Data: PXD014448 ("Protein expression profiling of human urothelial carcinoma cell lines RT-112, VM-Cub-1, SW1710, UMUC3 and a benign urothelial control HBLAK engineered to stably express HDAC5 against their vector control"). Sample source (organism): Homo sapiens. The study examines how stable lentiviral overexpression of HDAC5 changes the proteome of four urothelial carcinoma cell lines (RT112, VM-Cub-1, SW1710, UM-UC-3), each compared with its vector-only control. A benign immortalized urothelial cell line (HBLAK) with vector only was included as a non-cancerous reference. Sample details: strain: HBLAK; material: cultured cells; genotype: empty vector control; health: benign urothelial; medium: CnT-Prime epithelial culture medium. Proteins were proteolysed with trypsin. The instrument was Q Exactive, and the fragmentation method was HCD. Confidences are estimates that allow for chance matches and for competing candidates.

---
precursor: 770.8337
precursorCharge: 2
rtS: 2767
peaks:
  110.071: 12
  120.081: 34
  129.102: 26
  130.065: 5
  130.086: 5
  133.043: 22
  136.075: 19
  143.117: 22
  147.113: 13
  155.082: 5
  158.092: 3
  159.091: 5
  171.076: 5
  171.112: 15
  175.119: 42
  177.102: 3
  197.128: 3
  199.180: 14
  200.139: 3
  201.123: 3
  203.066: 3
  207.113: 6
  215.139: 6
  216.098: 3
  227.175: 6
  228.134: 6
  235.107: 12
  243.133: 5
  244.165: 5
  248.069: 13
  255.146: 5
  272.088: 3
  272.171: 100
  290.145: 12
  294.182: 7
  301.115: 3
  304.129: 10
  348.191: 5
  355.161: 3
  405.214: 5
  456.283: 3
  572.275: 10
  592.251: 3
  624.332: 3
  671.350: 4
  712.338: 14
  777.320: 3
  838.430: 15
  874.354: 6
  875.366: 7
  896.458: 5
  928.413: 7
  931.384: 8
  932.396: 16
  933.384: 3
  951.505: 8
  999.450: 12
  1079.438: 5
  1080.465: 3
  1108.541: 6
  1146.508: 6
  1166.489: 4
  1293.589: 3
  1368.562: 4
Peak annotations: y1 175.119; y5 712.338; y7 928.413; y8 999.450; y9 1146.508; y10 1293.589; b2 248.069; y1-NH3 158.092; F immonium 120.081; C(cam) immonium 133.043; Y immonium 136.075
Best hit: SC[Carbamidomethyl]FFASEPYYNR
Confidence: 99%
Alternatives: none found
Mods: carbamidomethylation on C2; Chemical formula: C70H93N17O21S; Monoisotopic mass: 1539.6453 Da; Matched intensity: 28%; Bonds covered: 6 of 11; Protein's organism: Homo sapiens; Order not shown by the fragments: S1-C2, S6-E7, P8-N11